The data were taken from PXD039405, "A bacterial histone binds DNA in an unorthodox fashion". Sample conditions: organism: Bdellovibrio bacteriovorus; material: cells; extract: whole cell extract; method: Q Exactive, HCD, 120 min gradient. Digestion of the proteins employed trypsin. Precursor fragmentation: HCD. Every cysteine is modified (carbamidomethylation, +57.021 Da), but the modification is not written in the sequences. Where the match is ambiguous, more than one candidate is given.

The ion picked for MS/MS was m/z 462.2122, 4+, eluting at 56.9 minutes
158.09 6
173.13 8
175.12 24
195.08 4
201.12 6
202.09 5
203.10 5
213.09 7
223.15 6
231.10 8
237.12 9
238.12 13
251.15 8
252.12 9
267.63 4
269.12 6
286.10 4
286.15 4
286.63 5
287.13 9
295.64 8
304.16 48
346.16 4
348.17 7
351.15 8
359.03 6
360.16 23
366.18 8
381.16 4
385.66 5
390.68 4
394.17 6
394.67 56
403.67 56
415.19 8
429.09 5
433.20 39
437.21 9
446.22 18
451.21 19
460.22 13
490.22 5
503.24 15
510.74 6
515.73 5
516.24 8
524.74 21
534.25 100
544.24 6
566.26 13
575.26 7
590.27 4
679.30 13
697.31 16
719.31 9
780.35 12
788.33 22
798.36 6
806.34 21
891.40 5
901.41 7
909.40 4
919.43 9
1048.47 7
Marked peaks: 158.09 y1-NH3 | 173.13 internal-SL-CO | 175.12 y1 | 201.12 internal-SL | 203.10 internal-ET-CO | 213.09 internal-ET-H2O | 223.15 a2 | 231.10 internal-ET | 251.15 b2 | 252.12 b4^2 | 267.63 y4^2 | 286.15 y2-H2O | 286.63 b5-H2O^2 | 287.13 y2-NH3 | 295.64 b5^2 | 304.16 y2 | 348.17 b3-H2O | 351.15 b6-H2O^2 | 360.16 b6^2 | 366.18 b3 | 390.68 y6-H2O^2 | 394.67 b7-H2O^2 | 403.67 b7^2 | 415.19 y3-H2O | 433.20 y3 | 451.21 b8-H2O^2 | 460.22 b8^2 | 503.24 b4 | 515.73 b9-H2O^2 | 516.24 y4-H2O | 524.74 b9^2 | 534.25 y4 | 566.26 b10-H2O^2 | 575.26 b10^2 | 590.27 b5 | 679.30 y5-H2O | 697.31 y5 | 719.31 b6 | 780.35 y6-H2O | 788.33 b7-H2O | 798.36 y6 | 806.34 b7 | 901.41 b8-H2O | 909.40 y7-H2O | 919.43 b8 | 1048.47 b9
Likeliest peptide: HLDHSESLETYTEER
Match probability: 99%
Modified residues: none | Formula: C77H116N22O31 | Calculated mass: 1844.8177 Da | Precursor error: +1.1 ppm | Cleavages seen: 13 of 14 | Organism: Bdellovibrio bacteriovorus | Measured neutral mass: 1844.820 Da